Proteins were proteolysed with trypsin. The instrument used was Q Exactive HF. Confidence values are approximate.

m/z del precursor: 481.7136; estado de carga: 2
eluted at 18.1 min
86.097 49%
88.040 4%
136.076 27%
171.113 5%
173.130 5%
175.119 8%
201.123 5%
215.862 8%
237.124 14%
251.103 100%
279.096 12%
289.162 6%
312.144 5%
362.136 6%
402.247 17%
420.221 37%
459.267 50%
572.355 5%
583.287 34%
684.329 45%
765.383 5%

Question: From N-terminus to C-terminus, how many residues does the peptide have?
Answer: It has 8 residues.

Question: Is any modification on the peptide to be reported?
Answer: Modifications to report: none.

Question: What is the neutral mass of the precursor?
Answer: Taking the proton mass 1.00728 off the m/z and then multiplying by 2 gives 961.413 Da.

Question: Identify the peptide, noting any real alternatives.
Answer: DYTYSSAR
Confidence: 85%
Not ruled out: YDTYGSTR - 15%

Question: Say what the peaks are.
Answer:
* 88.040 = a1
* 136.076 = immonium Y
* 175.119 = y1
* 251.103 = a2
* 279.096 = b2
* 362.136 = b3-H2O
* 420.221 = y4
* 583.287 = y5
* 684.329 = y6

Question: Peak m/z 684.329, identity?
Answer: m/z 684.329 is y6: the last 6 residues (TYSSAR), charge 1+.